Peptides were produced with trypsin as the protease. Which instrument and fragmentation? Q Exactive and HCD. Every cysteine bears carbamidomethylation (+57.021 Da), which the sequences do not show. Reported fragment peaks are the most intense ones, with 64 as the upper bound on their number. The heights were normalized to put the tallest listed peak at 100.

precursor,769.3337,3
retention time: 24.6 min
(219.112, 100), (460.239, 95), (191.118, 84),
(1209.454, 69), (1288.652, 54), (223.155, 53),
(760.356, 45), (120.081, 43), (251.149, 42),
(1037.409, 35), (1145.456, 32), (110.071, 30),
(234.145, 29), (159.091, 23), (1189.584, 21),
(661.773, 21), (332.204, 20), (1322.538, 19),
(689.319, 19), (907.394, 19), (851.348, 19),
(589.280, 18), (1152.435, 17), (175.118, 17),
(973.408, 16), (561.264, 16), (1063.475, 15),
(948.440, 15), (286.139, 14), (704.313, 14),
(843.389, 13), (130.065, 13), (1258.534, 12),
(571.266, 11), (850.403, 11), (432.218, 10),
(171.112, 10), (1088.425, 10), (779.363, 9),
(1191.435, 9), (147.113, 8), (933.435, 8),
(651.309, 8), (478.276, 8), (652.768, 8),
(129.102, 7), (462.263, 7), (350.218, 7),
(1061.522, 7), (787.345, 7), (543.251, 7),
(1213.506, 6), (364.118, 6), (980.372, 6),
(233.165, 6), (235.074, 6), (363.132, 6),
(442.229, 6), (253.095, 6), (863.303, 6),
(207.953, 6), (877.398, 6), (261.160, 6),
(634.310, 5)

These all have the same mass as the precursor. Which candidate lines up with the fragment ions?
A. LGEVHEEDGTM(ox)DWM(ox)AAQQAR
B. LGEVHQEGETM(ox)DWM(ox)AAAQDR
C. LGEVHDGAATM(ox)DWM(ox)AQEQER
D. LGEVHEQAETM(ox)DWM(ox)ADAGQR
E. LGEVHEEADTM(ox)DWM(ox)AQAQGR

Choose C, LGEVHDGAATM(ox)DWM(ox)AQEQER. Number of matched b and y ions: 2 for A, 3 for B, 11 for C, 2 for D and 2 for E.

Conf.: firm
Peak identities:
- 110.07: imm(H)
- 159.09: imm(W)
- 171.11: b2
- 175.12: y1
- 432.22: y3
- 543.25: y4-H2O
- 561.26: y4
- 651.31: b6
- 689.32: y5
- 760.36: y6
- 779.36: b8
- 843.39: y7-CH4SO
- 850.40: b9
- 907.39: y7
- 933.44: b10-H2O
- 1213.51: b12